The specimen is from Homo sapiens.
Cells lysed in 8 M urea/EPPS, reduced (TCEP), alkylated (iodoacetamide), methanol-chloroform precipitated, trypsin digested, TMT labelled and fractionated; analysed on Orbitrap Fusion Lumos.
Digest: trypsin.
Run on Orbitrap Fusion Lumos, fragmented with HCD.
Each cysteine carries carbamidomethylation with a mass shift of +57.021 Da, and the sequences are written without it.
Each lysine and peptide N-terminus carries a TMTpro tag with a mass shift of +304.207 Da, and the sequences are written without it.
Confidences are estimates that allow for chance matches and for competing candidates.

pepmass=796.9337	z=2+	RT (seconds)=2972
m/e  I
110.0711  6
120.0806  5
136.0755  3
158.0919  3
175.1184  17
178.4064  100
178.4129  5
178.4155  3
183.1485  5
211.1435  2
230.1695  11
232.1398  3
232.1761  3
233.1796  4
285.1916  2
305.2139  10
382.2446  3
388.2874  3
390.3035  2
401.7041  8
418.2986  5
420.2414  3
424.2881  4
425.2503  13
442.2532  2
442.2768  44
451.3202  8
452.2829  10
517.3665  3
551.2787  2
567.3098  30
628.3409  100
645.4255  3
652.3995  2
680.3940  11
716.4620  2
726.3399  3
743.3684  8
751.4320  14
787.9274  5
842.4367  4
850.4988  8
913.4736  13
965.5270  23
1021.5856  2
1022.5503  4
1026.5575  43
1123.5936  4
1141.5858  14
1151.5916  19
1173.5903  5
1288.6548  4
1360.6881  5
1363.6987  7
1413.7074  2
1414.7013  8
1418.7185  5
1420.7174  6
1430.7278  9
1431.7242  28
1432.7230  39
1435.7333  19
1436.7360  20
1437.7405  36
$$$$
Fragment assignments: 175.12 -> y1 +R; 232.14 -> y2 +G; 442.28 -> y4 +PL; 628.34 -> y6 +GE; 743.37 -> y7 +D; 842.44 -> y8 +V; 913.47 -> y9 +A; 1026.56 -> y10 +I; 1141.59 -> y11 +D; 452.28 -> b1 +F; 567.31 -> b2 +D; 680.39 -> b3 +I; 751.43 -> b4 +A; 850.50 -> b5 +V; 965.53 -> b6 +D; 1022.55 -> b7 +G; 1151.59 -> b8 +E; 158.09 -> y1-17; 425.25 -> y4-17; 726.34 -> y7-17; 424.29 -> a1; 652.40 -> a3; 1123.59 -> a8; 787.93 -> p-18^2; 183.15 -> internal PL-28; 211.14 -> internal PL; 120.08 -> immonium F; 305.21 -> cleaved tag
Candidate peptides:
1) FDIAVDGEPLGR, probability 0.99
Mods: only the fixed ones | Bond coverage: 10 of 11 | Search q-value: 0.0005 | Source protein: Peptidyl-prolyl cis-trans isomerase A (PPIA, P62937) | Protein positions: 8-19 | Protein's organism: Homo sapiens | Neutral mass: 1591.853 Da | Order taken from the database: P9-L10